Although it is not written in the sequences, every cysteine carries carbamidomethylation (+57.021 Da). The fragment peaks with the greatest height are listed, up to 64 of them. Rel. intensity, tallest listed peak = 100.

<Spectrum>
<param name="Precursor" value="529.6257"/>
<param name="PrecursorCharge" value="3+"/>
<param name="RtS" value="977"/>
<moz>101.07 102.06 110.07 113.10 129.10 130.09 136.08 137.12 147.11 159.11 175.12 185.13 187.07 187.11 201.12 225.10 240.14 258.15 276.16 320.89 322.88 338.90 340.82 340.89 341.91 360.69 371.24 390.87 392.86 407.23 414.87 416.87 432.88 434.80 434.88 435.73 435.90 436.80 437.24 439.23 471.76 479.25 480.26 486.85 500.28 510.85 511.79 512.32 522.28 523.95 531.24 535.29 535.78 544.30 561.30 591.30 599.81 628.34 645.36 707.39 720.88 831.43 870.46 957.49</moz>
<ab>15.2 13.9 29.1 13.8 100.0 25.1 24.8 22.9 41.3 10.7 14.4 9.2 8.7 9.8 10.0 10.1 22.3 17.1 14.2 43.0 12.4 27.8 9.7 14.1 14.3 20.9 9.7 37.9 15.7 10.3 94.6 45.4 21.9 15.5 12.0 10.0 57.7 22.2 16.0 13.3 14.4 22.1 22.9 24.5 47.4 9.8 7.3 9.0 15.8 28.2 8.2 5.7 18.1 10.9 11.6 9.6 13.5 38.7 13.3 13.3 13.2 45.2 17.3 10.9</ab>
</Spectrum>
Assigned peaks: {"147.11": "y1 +K", "276.16": "y2 +Q(deam)", "645.36": "y5 +QQI", "831.43": "y7 +GE", "480.26": "y8^2+ +K", "544.30": "y9^2+ +Q", "371.24": "b3 +RLT", "500.28": "b4 +E", "628.34": "b5 +Q", "407.23": "b7^2+ +KG", "471.76": "b8^2+ +E", "535.78": "b9^2+ +Q", "599.81": "b10^2+ +Q", "720.88": "b12^2+ +IQ(deam)", "129.10": "y1-18", "130.09": "y1-17", "258.15": "y2-18", "535.29": "y9-18^2+", "591.30": "b10-17^2+", "523.95": "precursor-17^3+", "101.07": "Imm-Q", "102.06": "Imm-E"}
Peptide: RLTEQKGEQQIQ(deam)K - firm, 99%
Chemical formula: C66H115N21O24
Monoisotopic mass: 1585.8424 Da
Cleavages seen: 10 of 12
Source protein: FACT complex subunit SPT16 (SUPT16H, Q9Y5B9)
Residues: 492-504
Organism: Homo sapiens
Measured neutral mass: 1585.855 Da
Stretches of unproven order: R1-T3

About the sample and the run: The sample was sourced from Homo sapiens. Recorded for this sample: strain: SH-SY5Y; material: cells; genotype: tetracycline-inducible TrkA expression, induced; treatment: NGF, unstimulated control (SILAC mix); method: Q Exactive, triple SILAC labelling; extract: TrkA interactome pull-down; silac time points: 0, 5, 10 min. Digest: trypsin. The data were collected using HCD fragmentation.